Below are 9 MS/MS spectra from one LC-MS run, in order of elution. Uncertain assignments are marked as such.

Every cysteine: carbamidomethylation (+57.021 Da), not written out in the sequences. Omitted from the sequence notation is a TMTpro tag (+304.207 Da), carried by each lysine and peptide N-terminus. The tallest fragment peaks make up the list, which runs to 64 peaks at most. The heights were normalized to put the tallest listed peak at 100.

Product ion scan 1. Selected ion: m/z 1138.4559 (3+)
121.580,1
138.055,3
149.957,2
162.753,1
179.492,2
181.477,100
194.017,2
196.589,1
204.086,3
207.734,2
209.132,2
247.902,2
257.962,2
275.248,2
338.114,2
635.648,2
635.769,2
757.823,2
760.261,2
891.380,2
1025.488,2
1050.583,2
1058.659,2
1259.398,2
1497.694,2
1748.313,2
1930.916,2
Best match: no peptide assigned
Measured neutral mass: 3412.346 Da

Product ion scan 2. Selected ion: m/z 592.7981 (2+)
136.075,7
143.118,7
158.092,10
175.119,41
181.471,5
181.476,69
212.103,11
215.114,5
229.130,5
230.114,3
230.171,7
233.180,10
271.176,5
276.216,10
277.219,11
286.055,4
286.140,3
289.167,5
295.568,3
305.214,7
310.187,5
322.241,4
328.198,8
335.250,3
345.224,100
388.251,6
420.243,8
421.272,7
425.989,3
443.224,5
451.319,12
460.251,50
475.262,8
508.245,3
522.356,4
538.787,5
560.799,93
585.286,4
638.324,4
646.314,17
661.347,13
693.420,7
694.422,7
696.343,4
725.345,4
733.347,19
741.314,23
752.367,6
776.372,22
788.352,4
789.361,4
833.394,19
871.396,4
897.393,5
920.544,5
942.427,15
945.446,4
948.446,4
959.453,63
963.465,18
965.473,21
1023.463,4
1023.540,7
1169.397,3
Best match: M(+15.99)SADDGIR
Match confidence: good
Monoisotopic mass: 1183.5828 Da | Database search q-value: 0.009 | Measured neutral mass: 1183.582 Da
Labelled peaks:
y3	345.224
parent-CH4SO 2+	560.799
y4	460.251
y1	175.119
b5-CH4SO	776.372
y7	733.347
b6-CH4SO	833.394
y6	646.314
b4-CH4SO	661.347
y1-NH3	158.092
y3-NH3	328.198
tag ion	305.214
y4-NH3	443.224
b6	897.393
y2-NH3	271.176
b4	725.345
int. DGI	286.140

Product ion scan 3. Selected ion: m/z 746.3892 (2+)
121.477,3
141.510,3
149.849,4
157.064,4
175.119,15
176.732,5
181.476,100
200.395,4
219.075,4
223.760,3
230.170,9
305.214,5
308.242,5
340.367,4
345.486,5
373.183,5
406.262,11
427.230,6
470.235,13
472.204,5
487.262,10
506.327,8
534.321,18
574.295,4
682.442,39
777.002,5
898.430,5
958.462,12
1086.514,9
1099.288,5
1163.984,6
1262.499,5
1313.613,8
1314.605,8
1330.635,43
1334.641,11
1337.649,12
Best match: TGAPDTASPSQR
Match confidence: good
Monoisotopic mass: 1490.7650 Da | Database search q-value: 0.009 | Measured neutral mass: 1490.764 Da
Labelled peaks:
b3	534.321
y1	175.119
y4-NH3	470.235
y9	958.462
b1	406.262
y4	487.262
y11	1086.514
a3	506.327
int. PDTAS	472.204
tag ion	305.214
y3-NH3	373.183
y5	574.295

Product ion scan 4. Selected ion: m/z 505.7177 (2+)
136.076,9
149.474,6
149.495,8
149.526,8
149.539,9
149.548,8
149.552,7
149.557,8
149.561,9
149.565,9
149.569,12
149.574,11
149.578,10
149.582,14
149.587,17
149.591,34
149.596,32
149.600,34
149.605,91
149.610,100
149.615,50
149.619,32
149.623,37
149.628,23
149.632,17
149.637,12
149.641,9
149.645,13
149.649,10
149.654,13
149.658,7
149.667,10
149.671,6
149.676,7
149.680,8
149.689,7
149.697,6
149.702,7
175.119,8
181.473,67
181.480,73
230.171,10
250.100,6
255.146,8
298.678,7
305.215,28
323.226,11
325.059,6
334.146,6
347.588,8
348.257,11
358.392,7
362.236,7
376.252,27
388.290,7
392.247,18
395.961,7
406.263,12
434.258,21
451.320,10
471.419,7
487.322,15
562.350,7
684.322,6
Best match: not identified
Measured neutral mass: 1009.421 Da

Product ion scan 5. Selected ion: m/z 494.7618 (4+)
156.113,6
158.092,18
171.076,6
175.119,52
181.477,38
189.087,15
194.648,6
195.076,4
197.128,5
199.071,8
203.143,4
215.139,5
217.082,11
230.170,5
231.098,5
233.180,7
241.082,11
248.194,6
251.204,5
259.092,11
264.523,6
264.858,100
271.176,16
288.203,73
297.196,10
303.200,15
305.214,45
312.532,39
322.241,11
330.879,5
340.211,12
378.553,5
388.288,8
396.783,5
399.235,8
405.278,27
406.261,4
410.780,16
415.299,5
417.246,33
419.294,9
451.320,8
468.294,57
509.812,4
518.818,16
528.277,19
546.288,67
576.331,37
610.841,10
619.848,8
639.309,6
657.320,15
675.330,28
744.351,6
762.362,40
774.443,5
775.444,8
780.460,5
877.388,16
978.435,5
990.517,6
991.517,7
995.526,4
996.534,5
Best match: none found
Measured neutral mass: 1975.018 Da

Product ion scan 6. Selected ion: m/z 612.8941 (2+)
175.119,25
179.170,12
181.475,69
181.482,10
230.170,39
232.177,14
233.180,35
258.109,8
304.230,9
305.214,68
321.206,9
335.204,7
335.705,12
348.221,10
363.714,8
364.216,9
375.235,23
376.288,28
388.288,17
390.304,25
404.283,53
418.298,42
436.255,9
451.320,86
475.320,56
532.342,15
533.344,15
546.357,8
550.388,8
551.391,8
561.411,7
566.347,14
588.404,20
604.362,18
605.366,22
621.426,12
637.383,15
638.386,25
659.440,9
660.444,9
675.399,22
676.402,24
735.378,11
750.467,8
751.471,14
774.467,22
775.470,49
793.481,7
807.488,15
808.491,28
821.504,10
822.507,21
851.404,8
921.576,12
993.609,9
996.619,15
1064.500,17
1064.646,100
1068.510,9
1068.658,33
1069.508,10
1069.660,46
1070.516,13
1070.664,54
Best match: unassigned
Measured neutral mass: 1223.774 Da

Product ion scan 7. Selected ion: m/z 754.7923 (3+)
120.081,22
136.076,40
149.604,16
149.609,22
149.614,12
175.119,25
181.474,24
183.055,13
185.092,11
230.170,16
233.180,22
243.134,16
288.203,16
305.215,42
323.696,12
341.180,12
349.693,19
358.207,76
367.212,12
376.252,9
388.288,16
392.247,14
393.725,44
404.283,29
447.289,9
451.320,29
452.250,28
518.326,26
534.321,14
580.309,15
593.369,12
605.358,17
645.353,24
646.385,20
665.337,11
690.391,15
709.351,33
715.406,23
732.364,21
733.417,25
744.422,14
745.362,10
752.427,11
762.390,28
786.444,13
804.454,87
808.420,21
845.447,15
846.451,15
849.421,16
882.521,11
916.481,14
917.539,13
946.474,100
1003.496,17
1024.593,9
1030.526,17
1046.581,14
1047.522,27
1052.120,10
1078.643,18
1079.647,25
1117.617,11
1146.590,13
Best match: SAAAFKPVGSTSVK
Match confidence: good
Monoisotopic mass: 2261.3565 Da | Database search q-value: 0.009 | Measured neutral mass: 2261.355 Da
Labelled peaks:
tag ion	305.215
y1	451.320
imm F	120.081
y8	1078.643
b4	605.358
b3	534.321
b1	392.247
b5	752.427
y6	882.521
Apparently also in the isolation window: VNQSALEAVTPSPSFQQR (3+, m/z 755.07): y1 175.119, b2 518.326, b3 646.385, y5 665.337, b4 733.417, y6 762.390, b5 804.454, y7 849.421, b6 917.539, y8 946.474, b7 1046.581, y9 1047.522, b8 1117.617, y10 1146.590

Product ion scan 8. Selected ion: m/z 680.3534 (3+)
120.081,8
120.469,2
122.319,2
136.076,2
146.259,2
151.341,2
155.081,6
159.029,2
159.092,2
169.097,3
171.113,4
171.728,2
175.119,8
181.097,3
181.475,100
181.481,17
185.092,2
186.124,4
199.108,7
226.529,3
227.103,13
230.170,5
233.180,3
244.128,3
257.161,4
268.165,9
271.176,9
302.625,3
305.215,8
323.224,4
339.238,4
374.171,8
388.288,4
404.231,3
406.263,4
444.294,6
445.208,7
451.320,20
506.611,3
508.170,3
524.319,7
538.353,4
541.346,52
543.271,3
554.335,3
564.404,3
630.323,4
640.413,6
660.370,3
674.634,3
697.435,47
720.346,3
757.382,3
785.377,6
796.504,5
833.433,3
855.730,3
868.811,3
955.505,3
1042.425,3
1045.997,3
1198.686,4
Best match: unidentified
Measured neutral mass: 2038.038 Da

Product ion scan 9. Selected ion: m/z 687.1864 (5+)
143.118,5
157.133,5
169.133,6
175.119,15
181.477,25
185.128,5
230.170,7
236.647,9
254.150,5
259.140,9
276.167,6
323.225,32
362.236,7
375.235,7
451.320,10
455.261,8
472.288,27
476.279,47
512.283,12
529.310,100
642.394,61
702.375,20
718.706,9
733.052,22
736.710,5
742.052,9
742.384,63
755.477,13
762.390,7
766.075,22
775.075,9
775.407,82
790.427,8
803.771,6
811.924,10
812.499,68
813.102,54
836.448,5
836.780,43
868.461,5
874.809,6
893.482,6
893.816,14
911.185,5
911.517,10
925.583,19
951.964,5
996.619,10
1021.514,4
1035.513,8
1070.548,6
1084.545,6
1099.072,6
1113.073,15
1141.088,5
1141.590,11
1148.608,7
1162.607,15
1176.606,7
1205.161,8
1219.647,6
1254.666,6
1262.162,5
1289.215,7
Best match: unassigned
Measured neutral mass: 3430.896 Da

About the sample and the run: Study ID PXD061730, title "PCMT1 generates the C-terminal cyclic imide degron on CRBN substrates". The study's record names Homo sapiens and Mus musculus. The study tests whether the enzyme PCMT1 forms the C-terminal cyclic imide degron recognised by cereblon (CRBN), and how PCMT1 and CRBN regulate substrates such as GLUL and PPA1. The deposited runs are high-pH fractions of one TMT-multiplexed proteome of hippocampus from wild-type and Crbn knockout mice, with 4 mice per genotype. Urea lysis, reduction and alkylation, methanol-chloroform precipitation, Lys-C/trypsin digestion, TMTpro 16-plex labelling, high-pH reverse-phase fractionation into 20 pooled fractions, LC-MS/MS on an Orbitrap Eclipse. Recorded for this sample: run type: fraction series; material: hippocampus; tmt channels: wild type and Crbn knockout mice (4 each); fraction: 10. Protease for the digest: trypsin. Precursors were fragmented using HCD; instrument: Orbitrap Eclipse.